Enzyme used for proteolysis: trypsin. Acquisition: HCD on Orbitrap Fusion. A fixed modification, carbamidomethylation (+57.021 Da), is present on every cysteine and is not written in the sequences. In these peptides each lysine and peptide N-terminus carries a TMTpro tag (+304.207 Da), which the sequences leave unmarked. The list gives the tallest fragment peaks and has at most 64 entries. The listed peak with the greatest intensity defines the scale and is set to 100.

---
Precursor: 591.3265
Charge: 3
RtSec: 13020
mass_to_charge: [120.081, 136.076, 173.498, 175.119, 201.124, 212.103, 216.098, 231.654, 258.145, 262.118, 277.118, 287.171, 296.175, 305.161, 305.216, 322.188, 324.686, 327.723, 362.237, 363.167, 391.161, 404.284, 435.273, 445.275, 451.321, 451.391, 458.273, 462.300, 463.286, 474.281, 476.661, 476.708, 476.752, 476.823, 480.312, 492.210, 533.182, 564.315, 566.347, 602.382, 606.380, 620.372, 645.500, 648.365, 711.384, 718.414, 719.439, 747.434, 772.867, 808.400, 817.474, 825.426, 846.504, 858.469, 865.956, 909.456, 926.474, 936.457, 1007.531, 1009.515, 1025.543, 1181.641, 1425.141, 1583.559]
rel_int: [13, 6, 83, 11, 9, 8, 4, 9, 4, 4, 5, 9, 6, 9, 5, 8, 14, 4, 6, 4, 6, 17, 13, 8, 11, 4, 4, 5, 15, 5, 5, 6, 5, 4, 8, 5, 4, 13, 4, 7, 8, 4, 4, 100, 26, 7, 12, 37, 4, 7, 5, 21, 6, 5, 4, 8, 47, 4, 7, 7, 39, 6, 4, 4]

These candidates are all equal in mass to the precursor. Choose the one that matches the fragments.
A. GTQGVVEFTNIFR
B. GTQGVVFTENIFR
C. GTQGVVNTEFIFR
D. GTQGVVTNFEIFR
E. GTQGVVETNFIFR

D = GTQGVVTNFEIFR.

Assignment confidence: confident, 99%
Fragment annotation: {"imm(F)": 120.081, "y1": 175.119, "int(VT)": 201.124, "int(TN)": 216.098, "int(NF)": 262.118, "int(FE)": 277.118, "y2-NH3": 305.161, "intact tag": 305.216, "y2": 322.188, "b1": 362.237, "int(TNF)": 363.167, "int(NFE)": 391.161, "y3": 435.273, "b2-H2O": 445.275, "b2": 463.286, "int(TNFE)": 492.210, "y4": 564.315, "a4": 620.372, "b4": 648.365, "y5": 711.384, "a5": 719.439, "b5": 747.434, "y6-NH3": 808.400, "y6": 825.426, "b6": 846.504, "y7-NH3": 909.456, "y7": 926.474, "y8-H2O": 1007.531, "y8": 1025.543, "y10": 1181.641}